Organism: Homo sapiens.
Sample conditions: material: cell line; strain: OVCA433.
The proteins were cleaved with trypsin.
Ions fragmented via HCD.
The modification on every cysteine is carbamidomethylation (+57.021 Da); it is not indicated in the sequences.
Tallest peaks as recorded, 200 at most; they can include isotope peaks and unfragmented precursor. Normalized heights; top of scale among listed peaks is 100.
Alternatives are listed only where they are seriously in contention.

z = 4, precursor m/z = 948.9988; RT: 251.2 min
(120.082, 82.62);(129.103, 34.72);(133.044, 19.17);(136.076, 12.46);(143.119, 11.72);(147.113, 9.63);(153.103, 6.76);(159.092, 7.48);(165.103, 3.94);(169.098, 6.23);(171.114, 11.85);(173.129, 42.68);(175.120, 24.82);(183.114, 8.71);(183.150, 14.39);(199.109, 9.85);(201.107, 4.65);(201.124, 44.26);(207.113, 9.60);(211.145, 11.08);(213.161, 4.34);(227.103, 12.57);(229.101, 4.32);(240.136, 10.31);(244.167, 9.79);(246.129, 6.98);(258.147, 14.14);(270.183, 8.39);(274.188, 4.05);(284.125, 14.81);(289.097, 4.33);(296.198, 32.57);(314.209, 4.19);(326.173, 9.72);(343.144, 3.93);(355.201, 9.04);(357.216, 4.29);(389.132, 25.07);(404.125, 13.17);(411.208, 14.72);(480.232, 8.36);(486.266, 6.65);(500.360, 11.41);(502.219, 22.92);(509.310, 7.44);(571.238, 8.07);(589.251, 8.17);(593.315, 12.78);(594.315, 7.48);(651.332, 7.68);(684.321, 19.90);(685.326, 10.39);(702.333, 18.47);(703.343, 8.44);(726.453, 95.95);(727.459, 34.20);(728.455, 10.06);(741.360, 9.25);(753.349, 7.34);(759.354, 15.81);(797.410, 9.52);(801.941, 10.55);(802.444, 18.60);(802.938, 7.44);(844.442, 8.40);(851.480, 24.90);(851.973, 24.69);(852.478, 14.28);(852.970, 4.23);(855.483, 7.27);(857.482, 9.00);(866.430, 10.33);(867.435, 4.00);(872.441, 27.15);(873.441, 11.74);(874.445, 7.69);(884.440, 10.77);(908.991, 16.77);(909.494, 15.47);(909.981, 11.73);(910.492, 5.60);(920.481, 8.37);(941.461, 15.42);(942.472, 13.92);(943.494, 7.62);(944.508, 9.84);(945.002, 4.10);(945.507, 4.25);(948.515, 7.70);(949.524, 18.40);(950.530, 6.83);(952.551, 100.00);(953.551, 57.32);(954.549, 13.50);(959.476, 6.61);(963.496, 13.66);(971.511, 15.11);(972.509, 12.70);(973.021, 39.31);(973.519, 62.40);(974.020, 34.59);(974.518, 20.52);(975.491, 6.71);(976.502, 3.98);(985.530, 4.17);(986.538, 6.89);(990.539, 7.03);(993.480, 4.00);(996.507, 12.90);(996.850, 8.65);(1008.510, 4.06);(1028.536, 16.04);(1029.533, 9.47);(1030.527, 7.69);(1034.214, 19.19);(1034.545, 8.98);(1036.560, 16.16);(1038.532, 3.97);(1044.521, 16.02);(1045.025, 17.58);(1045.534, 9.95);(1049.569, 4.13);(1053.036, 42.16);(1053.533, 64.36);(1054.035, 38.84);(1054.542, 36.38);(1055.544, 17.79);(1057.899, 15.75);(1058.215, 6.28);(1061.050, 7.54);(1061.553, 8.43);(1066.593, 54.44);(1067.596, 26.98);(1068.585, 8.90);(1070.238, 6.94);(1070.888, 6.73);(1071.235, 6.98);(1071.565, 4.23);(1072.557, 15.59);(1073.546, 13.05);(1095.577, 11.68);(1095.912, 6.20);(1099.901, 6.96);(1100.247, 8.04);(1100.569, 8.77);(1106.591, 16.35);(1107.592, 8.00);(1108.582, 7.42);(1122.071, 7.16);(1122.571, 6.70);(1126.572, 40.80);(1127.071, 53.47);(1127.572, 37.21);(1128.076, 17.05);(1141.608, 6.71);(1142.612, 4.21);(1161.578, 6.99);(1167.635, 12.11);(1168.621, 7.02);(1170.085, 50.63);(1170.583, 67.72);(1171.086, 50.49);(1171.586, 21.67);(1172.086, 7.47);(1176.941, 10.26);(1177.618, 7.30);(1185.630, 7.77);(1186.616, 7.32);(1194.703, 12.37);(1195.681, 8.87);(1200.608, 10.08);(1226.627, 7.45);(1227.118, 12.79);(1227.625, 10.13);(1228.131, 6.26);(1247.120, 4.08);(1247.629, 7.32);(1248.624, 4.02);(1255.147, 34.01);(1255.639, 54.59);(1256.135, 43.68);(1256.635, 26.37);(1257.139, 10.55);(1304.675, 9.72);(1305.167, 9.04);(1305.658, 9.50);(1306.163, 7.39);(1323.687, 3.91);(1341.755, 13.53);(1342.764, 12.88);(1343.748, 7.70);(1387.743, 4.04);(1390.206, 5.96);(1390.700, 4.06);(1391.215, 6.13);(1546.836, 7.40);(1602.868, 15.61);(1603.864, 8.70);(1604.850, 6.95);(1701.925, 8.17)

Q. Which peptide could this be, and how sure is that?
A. ISIPMCLSLGLVGLSFCGADVGGFFKNPEPELLVR (almost certain, 99%)

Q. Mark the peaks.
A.
952.551 y8
726.453 y6
120.082 imm F
1170.583 y21^2+ isotope
1053.533 y19^2+ isotope
973.519 y18^2+ isotope
953.551 y8 isotope
1255.639 y23^2+ isotope
1066.593 y9
1127.071 y20^2+ isotope
1170.085 y21^2+
1171.086 y21^2+ 2nd isotope
201.124 b2
1256.135 y23^2+ 2nd isotope
173.129 a2
1053.036 y19^2+
1126.572 y20^2+
973.021 y18^2+
1054.035 y19^2+ 2nd isotope
1127.572 y20^2+ 2nd isotope
1054.542 y19^2+ 3rd isotope
974.020 y18^2+ 2nd isotope
727.459 y6 isotope
1255.147 y23^2+
296.198 b3-18
1067.596 y9 isotope
1256.635 y23^2+ 3rd isotope
389.132 internal PMC
851.480 y15^2+
175.120 y1
502.219 internal IPMC
1171.586 y21^2+ 3rd isotope
974.518 y18^2+ 3rd isotope
684.321 b6-18
133.044 imm C(cam)
802.444 y14^2+ isotope
702.333 b6
1045.025 y19-17^2+ isotope
1128.076 y20^2+ 3rd isotope
908.991 y16^2+
1044.521 y19-17^2+
1602.868 y14
1072.557 b10
909.494 y16^2+ isotope
183.150 internal IP-28
258.147 internal SLG
1341.755 y11
954.549 y8 2nd isotope
404.125 internal CGAD
1342.764 y11 isotope
227.103 internal PE
1194.703 y10
1167.635 b11-18
171.114 internal LG
143.119 internal LG-28
500.360 y4
211.145 internal IP
884.440 b8-18
801.941 y14^2+
685.326 b6-18 isotope
240.136 internal SLG-18
1045.534 y19-17^2+ 2nd isotope
199.109 internal PE-28
944.508 y17^2+
1304.675 y24^2+
797.410 b7-18
1305.658 y24^2+ 2nd isotope
1305.167 y24^2+ isotope
183.114 b2-18
1603.864 y14 isotope
270.183 internal GLV
589.251 internal PMCLS
1701.925 y15
1185.630 b11
1226.627 y22^2+
1306.163 y24^2+ 3rd isotope
1161.578 y21-17^2+
201.107 internal PM-28
213.161 internal LV
289.097 internal CGA
229.101 internal PM
357.216 internal VGLS
945.507 y17^2+ 2nd isotope
314.209 b3
1049.569 y9-17
945.002 y17^2+ isotope
274.188 y2

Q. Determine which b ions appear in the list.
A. b2, b3, b6, b10 and b11.

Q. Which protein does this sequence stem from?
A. Neutral alpha-glucosidase AB (GANAB, Q14697), residues 628 to 662.